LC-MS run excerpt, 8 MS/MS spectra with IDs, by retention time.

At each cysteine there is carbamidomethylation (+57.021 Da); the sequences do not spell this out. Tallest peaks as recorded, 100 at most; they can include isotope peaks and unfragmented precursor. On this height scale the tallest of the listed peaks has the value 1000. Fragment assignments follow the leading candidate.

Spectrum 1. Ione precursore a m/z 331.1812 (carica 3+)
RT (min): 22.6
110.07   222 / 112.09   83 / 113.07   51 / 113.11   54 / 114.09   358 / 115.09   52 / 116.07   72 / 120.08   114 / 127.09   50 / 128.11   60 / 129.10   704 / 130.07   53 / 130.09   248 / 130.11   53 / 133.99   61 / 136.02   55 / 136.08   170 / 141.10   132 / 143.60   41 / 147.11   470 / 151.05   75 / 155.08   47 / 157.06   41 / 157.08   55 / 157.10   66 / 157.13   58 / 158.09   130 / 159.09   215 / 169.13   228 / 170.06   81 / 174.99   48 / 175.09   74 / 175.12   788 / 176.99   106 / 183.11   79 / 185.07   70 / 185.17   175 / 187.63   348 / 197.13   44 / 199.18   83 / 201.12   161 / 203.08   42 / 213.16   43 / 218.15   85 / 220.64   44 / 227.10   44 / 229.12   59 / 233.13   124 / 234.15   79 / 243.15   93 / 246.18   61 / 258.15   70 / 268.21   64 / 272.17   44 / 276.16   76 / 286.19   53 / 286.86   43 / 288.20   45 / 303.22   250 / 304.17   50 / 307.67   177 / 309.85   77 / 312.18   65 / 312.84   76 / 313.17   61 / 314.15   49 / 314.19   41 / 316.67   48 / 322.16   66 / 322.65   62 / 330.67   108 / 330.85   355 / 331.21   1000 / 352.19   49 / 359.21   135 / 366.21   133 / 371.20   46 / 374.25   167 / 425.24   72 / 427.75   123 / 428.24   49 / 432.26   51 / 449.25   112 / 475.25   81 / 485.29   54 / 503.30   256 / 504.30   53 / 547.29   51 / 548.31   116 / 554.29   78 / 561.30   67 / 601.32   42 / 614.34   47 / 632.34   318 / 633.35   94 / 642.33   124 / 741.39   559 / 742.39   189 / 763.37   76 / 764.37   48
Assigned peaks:
m/z 175.12: y1+ +R
m/z 303.22: y2+ +K
m/z 374.25: y3+ +A
m/z 187.63: y3++
m/z 503.30: y4+ +E
m/z 632.34: y5+ +E
m/z 316.67: y5++
m/z 366.21: y6++ +V
m/z 158.09: y1-NH3+
m/z 286.19: y2-NH3+
m/z 143.60: y2-NH3++
m/z 485.29: y4-H2O+
m/z 243.15: y4-H2O++
m/z 614.34: y5-H2O+
m/z 307.67: y5-H2O++
m/z 197.13: b2-CH4SO+
m/z 425.24: b4-CH4SO+
m/z 233.13: a2+
m/z 309.85: prec-CH4SO+++
m/z 112.09: imm(R-NH3)
m/z 504.30: y4+ M+1
Leading candidate: M[+15.9949]IVEEAKR, 99%

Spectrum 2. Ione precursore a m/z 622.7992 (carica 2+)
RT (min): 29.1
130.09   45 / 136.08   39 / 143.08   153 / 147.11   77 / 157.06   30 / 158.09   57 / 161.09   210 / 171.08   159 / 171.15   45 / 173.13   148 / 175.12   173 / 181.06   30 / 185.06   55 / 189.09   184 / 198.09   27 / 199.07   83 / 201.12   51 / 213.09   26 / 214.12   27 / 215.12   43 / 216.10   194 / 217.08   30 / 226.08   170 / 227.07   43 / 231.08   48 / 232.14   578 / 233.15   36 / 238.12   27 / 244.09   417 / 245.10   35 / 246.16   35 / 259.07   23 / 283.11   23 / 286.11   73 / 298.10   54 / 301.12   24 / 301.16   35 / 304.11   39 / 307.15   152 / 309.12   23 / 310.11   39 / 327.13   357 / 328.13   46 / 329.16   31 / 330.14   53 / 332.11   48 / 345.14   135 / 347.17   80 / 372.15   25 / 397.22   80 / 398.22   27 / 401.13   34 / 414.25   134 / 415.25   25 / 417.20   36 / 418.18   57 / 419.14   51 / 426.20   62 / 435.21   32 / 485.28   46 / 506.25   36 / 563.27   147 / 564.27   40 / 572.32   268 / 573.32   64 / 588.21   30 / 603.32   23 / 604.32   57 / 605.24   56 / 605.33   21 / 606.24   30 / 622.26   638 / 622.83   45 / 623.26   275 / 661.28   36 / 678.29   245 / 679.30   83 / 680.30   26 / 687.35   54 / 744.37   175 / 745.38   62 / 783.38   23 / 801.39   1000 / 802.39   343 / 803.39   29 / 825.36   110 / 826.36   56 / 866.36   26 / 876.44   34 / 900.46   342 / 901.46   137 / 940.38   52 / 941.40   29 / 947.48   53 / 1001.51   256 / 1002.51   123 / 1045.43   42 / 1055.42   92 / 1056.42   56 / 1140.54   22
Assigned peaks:
m/z 175.12: y1+ +R
m/z 246.16: y2+ +A
m/z 414.25: y4+ +PA
m/z 485.28: y5+ +A
m/z 572.32: y6+ +S
m/z 687.35: y7+ +D
m/z 744.37: y8+ +G
m/z 801.39: y9+ +G
m/z 900.46: y10+ +V
m/z 1001.51: y11+ +T
m/z 244.09: b2+ +NE
m/z 345.14: b3+ +T
m/z 158.09: y1-NH3+
m/z 397.22: y4-NH3+
m/z 783.38: y9-H2O+
m/z 226.08: b2-H2O+
m/z 227.07: b2-NH3+
m/z 327.13: b3-H2O+
m/z 426.20: b4-H2O+
m/z 216.10: a2+
m/z 143.08: int(AA)
m/z 173.13: int(TV-CO)
m/z 201.12: int(TV)
m/z 214.12: int(VGG)
m/z 245.10: b2+ M+1
m/z 415.25: y4+ M+1
m/z 573.32: y6+ M+1
m/z 745.38: y8+ M+1
m/z 802.39: y9+ M+1
m/z 803.39: y9+ M+2
m/z 901.46: y10+ M+1
m/z 1002.51: y11+ M+1
Leading candidate: NETVGGDSAPAAR, 99%

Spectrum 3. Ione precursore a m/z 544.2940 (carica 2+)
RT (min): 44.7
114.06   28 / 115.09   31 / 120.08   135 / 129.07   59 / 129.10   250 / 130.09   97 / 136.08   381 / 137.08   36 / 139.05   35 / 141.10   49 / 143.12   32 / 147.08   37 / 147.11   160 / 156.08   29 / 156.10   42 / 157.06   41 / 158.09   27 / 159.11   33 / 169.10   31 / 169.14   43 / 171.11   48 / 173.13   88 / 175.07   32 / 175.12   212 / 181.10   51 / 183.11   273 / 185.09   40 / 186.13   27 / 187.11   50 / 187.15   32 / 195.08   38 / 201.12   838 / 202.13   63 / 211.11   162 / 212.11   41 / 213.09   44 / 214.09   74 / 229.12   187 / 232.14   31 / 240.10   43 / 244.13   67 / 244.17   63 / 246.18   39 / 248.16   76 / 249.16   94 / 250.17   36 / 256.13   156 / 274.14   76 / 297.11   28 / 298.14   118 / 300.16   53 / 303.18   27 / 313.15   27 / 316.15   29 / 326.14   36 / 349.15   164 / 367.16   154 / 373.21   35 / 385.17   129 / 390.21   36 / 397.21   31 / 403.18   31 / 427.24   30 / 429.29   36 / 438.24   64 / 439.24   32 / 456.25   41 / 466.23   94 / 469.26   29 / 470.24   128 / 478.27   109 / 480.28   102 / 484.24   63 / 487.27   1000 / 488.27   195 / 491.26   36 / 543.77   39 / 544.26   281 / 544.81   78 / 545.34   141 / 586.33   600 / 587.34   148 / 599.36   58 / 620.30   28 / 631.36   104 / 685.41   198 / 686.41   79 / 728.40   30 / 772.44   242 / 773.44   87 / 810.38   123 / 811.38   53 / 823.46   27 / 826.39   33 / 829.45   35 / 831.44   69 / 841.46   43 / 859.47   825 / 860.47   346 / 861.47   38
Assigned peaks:
m/z 175.12: y1+ +R
m/z 303.18: y3+ +GA
m/z 390.21: y4+ +S
m/z 487.27: y5+ +P
m/z 244.13: y5++
m/z 586.33: y6+ +V
m/z 685.41: y7+ +V
m/z 772.44: y8+ +S
m/z 859.47: y9+ +S
m/z 229.12: b2+ +EV
m/z 316.15: b3+ +S
m/z 403.18: b4+ +S
m/z 158.09: y1-NH3+
m/z 470.24: y5-NH3+
m/z 841.46: y9-H2O+
m/z 211.11: b2-H2O+
m/z 298.14: b3-H2O+
m/z 385.17: b4-H2O+
m/z 484.24: b5-H2O+
m/z 201.12: a2+
m/z 129.07: int(GA)
m/z 147.08: int(SS-CO)
m/z 157.06: int(SS-H2O)
m/z 159.11: int(VS-CO)
m/z 169.10: int(VS-H2O)
m/z 175.07: int(SS)
m/z 185.09: int(PS)
m/z 187.11: int(VS)
m/z 256.13: int(VSS-H2O)
m/z 274.14: int(VSS)
m/z 313.15: int(PSGA)
m/z 373.21: int(VSSV)
m/z 202.13: a2+ M+1
m/z 488.27: y5+ M+1
m/z 587.34: y6+ M+1
m/z 686.41: y7+ M+1
m/z 773.44: y8+ M+1
m/z 860.47: y9+ M+1
m/z 861.47: y9+ M+2
Leading candidate: EVSSVVPSGAR, 99%

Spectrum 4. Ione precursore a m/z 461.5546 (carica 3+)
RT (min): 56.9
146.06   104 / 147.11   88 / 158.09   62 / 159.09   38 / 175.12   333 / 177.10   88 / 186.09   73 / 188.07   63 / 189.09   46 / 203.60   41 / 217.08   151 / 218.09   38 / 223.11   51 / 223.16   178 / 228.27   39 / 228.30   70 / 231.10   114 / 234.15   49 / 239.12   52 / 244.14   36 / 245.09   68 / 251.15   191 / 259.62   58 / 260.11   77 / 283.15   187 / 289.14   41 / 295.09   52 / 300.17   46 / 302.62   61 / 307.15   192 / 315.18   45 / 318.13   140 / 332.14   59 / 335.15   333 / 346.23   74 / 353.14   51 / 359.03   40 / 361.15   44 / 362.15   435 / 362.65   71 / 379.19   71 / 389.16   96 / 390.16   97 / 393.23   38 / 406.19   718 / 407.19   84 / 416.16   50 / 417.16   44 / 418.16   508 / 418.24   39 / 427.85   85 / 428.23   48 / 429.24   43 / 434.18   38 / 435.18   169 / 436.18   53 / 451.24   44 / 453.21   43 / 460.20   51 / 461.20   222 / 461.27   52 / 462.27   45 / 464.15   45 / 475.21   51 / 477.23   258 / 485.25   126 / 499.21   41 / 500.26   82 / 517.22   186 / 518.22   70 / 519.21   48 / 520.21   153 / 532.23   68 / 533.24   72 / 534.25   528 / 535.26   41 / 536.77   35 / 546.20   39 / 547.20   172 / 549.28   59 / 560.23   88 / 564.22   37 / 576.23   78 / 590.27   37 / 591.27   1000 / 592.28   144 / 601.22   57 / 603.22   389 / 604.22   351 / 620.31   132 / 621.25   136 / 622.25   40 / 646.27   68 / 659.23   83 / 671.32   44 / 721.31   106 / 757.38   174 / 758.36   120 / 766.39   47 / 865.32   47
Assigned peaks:
m/z 147.11: y1+ +K
m/z 307.15: y2+ +C
m/z 436.18: y3+ +E
m/z 549.28: y4+ +L
m/z 620.31: y5+ +A
m/z 757.38: y6+ +H
m/z 379.19: y6++
m/z 536.77: y9++ +SEV
m/z 289.14: y2-H2O+
m/z 283.15: a2+
Leading candidate: FYSEVHALECK, 90%

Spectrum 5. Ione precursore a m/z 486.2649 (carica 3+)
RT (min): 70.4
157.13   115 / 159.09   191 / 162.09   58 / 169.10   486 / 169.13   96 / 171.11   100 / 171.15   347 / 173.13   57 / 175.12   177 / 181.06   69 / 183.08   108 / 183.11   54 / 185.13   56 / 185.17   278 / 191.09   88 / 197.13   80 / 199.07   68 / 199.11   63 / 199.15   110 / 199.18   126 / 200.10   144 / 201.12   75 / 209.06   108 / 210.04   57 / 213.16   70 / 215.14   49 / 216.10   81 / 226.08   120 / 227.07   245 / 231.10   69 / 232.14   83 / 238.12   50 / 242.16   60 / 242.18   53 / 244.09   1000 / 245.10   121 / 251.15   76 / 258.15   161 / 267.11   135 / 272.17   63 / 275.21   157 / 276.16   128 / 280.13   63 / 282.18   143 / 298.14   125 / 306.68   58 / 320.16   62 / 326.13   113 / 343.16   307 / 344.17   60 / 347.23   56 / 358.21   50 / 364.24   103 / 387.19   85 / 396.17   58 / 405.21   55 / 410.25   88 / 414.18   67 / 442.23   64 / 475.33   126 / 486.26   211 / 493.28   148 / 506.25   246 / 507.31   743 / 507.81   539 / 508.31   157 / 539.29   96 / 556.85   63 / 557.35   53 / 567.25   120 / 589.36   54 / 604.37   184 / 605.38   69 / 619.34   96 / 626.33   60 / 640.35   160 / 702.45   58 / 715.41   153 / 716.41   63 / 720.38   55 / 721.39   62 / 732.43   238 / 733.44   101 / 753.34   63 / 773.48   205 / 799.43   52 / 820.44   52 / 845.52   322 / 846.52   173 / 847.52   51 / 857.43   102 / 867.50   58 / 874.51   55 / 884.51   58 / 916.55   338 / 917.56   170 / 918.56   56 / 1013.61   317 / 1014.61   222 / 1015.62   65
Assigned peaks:
m/z 276.16: y2+ +EK
m/z 506.25: y4+ +TE
m/z 619.34: y5+ +I
m/z 720.38: y6+ +T
m/z 364.24: b3+ +IIH
m/z 493.28: b4+ +E
m/z 640.35: b5+ +F
m/z 258.15: y2-H2O+
m/z 387.19: y3-H2O+
m/z 799.43: y7-H2O+
m/z 820.44: b7-H2O+
m/z 199.18: a2+
m/z 486.26: prec+++
Leading candidate: IIHEFPTITEEK, 90%

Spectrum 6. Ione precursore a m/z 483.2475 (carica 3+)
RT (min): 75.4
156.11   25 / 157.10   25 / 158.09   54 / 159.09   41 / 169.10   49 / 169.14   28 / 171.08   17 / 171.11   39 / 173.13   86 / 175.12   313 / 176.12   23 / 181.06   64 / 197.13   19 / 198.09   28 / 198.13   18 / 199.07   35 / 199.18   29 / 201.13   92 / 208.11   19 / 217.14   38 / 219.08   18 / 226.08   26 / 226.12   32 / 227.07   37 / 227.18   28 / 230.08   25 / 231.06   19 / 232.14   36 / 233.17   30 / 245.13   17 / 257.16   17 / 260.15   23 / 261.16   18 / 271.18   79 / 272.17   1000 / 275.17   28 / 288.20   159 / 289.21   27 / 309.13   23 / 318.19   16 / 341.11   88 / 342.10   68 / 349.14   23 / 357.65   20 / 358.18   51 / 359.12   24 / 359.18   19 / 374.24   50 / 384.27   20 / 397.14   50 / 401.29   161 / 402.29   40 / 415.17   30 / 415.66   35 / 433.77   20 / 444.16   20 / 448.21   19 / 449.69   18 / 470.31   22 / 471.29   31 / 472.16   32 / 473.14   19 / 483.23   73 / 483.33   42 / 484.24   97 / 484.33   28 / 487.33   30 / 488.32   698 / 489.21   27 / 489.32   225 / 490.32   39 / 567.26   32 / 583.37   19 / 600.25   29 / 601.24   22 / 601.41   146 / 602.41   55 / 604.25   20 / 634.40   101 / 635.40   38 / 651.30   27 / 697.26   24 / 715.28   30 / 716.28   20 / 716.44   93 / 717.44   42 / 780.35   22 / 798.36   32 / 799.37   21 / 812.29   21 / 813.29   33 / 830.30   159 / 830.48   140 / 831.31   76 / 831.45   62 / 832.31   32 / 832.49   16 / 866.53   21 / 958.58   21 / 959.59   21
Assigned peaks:
m/z 175.12: y1+ +R
m/z 288.20: y2+ +L
m/z 401.29: y3+ +L
m/z 488.32: y4+ +S
m/z 601.41: y5+ +L
m/z 716.44: y6+ +D
m/z 830.48: y7+ +N
m/z 958.58: y8+ +K
m/z 359.12: b3+ +QDD
m/z 158.09: y1-NH3+
m/z 271.18: y2-NH3+
m/z 384.27: y3-NH3+
m/z 470.31: y4-H2O+
m/z 471.29: y4-NH3+
m/z 226.08: b2-H2O+
m/z 227.07: b2-NH3+
m/z 341.11: b3-H2O+
m/z 342.10: b3-NH3+
m/z 472.16: b4-H2O+
m/z 473.14: b4-NH3+
m/z 600.25: b5-H2O+
m/z 715.28: b6-NH3+
m/z 357.65: b6-H2O++
m/z 830.30: b7-NH3+
m/z 415.17: b7-H2O++
m/z 415.66: b7-NH3++
m/z 173.13: int(LS-CO)
m/z 199.18: int(LL-CO)
m/z 201.13: int(LS)
m/z 227.18: int(LL)
m/z 230.08: int(ND)
m/z 231.06: int(DD)
m/z 260.15: int(MK)
m/z 176.12: y1+ M+1
m/z 289.21: y2+ M+1
m/z 402.29: y3+ M+1
m/z 489.32: y4+ M+1
m/z 490.32: y4+ M+2
m/z 602.41: y5+ M+1
m/z 716.28: b6-NH3+ M+1
m/z 717.44: y6+ M+1
m/z 831.31: b7-NH3+ M+1
m/z 832.31: b7-NH3+ M+2
m/z 959.59: y8+ M+1
Leading candidate: QDDMKNDLSLLR, 99%

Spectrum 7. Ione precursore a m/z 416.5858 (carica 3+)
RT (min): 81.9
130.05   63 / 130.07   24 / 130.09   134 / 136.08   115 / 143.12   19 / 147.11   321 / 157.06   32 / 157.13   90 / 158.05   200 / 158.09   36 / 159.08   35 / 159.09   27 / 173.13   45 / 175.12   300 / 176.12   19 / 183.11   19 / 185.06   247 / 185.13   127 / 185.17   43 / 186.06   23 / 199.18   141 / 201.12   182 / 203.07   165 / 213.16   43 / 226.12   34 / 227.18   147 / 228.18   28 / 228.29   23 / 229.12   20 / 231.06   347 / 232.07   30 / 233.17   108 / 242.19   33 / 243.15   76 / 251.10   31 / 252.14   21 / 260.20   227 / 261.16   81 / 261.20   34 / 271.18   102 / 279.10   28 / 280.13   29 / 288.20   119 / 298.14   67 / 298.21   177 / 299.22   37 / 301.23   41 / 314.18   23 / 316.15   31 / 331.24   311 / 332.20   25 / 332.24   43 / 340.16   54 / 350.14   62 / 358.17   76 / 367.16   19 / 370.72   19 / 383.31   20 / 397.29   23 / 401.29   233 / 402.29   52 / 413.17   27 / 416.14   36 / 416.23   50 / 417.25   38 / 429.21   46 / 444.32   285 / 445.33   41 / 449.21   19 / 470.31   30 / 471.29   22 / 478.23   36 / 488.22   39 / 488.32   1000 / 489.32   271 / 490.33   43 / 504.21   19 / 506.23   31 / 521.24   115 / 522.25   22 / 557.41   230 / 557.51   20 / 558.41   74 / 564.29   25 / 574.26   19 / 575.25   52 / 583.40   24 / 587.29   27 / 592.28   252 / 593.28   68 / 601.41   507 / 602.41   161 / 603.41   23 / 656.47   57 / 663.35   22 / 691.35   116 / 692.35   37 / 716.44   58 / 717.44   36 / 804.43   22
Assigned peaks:
m/z 147.11: y1+ +K
m/z 260.20: y2+ +L
m/z 331.24: y3+ +A
m/z 444.32: y4+ +I
m/z 557.41: y5+ +L
m/z 656.47: y6+ +V
m/z 243.15: b2+ +NK
m/z 358.17: b3+ +D
m/z 521.24: b4+ +Y
m/z 592.28: b5+ +A
m/z 691.35: b6+ +V
m/z 804.43: b7+ +L
m/z 130.09: y1-NH3+
m/z 242.19: y2-H2O+
m/z 226.12: b2-NH3+
m/z 340.16: b3-H2O+
m/z 504.21: b4-NH3+
m/z 574.26: b5-H2O+
m/z 575.25: b5-NH3+
m/z 564.29: a5+
m/z 663.35: a6+
m/z 298.21: int(LIA)
m/z 350.14: int(DYA)
m/z 397.29: int(AVLI)
m/z 449.21: int(DYAV)
m/z 478.23: int(KDYA)
m/z 136.08: imm(Y)
m/z 261.20: y2+ M+1
m/z 299.22: int(LIA) M+1
m/z 332.24: y3+ M+1
m/z 445.33: y4+ M+1
m/z 522.25: b4+ M+1
m/z 558.41: y5+ M+1
m/z 593.28: b5+ M+1
m/z 692.35: b6+ M+1
Leading candidate: NKDYAVLIALK, 99%

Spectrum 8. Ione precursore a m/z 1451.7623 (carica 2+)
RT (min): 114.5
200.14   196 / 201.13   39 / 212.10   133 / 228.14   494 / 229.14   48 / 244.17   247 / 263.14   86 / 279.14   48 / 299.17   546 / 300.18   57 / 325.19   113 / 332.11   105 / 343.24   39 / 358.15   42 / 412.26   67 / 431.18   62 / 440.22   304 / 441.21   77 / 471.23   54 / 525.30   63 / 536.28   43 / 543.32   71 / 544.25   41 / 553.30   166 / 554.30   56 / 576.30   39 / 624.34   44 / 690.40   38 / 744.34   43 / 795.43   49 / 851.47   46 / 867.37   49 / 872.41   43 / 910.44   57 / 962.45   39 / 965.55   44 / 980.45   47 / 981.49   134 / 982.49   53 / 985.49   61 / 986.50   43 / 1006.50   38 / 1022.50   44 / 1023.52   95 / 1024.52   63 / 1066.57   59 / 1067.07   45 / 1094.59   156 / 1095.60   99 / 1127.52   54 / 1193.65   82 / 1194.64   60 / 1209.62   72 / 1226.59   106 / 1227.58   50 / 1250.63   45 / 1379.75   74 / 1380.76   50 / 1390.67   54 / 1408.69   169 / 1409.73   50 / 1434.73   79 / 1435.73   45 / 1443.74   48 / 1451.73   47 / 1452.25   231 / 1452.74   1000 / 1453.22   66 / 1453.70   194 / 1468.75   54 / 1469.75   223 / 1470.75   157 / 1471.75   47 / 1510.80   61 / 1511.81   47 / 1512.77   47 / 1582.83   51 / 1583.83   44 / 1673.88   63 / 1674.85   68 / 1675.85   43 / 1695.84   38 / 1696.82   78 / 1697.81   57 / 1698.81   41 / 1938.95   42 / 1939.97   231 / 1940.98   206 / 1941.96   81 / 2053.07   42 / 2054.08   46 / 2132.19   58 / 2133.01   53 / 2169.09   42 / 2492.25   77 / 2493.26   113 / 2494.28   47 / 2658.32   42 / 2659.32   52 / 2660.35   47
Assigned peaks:
m/z 244.17: y2+ +PK
m/z 343.24: y3+ +V
m/z 965.55: y8+
m/z 1094.59: y9+ +E
m/z 1468.75: y12+ +PYN
m/z 1938.95: y16+
m/z 228.14: b2+ +NI
m/z 299.17: b3+ +A
m/z 412.26: b4+ +L
m/z 851.47: b8+
m/z 2658.32: y23-NH3+
m/z 200.14: a2+
m/z 325.19: int(LPN)
m/z 440.22: int(PNLD)
m/z 471.23: int(LPME)
m/z 553.30: int(PNLDL)
m/z 229.14: b2+ M+1
m/z 300.18: b3+ M+1
m/z 1095.60: y9+ M+1
m/z 2659.32: y23-NH3+ M+1
Leading candidate: NIALPNLDLPMELPYNEQFSLFVPK, 90%

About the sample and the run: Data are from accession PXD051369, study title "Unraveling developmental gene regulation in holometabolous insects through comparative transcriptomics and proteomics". The sample is from Bombyx mori. Sample conditions: material: whole animal; time: egg, freshly laid (white); stage: egg. Peptides were generated by digestion with trypsin. Spectra were recorded on Orbitrap Exploris 480 using HCD fragmentation.